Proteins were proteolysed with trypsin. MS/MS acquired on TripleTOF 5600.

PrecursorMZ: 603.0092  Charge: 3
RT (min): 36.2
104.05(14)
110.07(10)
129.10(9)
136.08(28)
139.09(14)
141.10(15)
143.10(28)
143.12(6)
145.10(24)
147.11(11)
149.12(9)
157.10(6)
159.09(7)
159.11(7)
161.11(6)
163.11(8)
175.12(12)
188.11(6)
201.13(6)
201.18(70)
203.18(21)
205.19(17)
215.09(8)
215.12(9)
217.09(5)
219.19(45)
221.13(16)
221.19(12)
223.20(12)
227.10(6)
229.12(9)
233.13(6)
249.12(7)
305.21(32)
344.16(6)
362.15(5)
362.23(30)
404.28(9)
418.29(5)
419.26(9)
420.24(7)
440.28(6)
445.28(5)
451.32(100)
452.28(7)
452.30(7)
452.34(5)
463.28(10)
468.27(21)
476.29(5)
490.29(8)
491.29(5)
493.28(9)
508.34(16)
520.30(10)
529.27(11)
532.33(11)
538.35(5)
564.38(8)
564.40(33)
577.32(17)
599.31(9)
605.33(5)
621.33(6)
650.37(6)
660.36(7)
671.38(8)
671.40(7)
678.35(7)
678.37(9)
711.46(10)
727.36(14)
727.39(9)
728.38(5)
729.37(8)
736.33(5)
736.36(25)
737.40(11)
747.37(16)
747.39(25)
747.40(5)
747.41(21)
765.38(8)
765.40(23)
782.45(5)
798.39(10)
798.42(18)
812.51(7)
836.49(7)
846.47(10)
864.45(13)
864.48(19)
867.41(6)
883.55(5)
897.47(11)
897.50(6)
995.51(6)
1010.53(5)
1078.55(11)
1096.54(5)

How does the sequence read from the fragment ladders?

The precursor at m/z 603.0092 with charge 3+ has a neutral mass of 1806.006 Da.

Reading from the C-terminal end, the y series starts at water plus a proton (19.018):
y1 451.32: +432.30 = K(+304.21)
y2 564.40: +113.08 = L/I
y3 711.46: +147.06 = F
y4 812.51: +101.05 = T
Interval from the last y ion to the full peptide (MH+): 994.50 = residues left unassigned

The b ladder begins at 1.007 (a proton) and is read from the N-terminus:
b1 362.23: +361.22 = G with the terminal +304.21
b2 463.28: +101.05 = T
b3 520.30: +57.02 = G
b4 577.32: +57.02 = G
b5 678.37: +101.05 = T
b6 765.40: +87.03 = S
b7 864.48: +99.08 = V
b8 995.51: +131.03 = M
b9 1096.54: +101.03 = T
The gap from the last b ion to the whole peptide (MH+, less water) is 692.46, which corresponds to residues left unassigned

The peptide in the match is (itraq8)-GTGGTSVMTFLK(itraq8), at 1806.017 Da by calculation. The masses do not tell L from I, so that choice is not read from the ladders.

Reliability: almost certain, 99%
Labelled peaks: 104.05 immonium M, 305.21 tag ion, 362.23 b1, 445.28 b2-H2O, 451.32 y1, 463.28 b2, 520.30 b3, 564.40 y2, 577.32 b4, 660.36 b5-H2O, 678.37 b5, 711.46 y3, 747.40 b6-H2O, 765.40 b6, 812.51 y4, 846.47 b7-H2O, 864.48 b7, 995.51 b8, 1078.55 b9-H2O, 1096.54 b9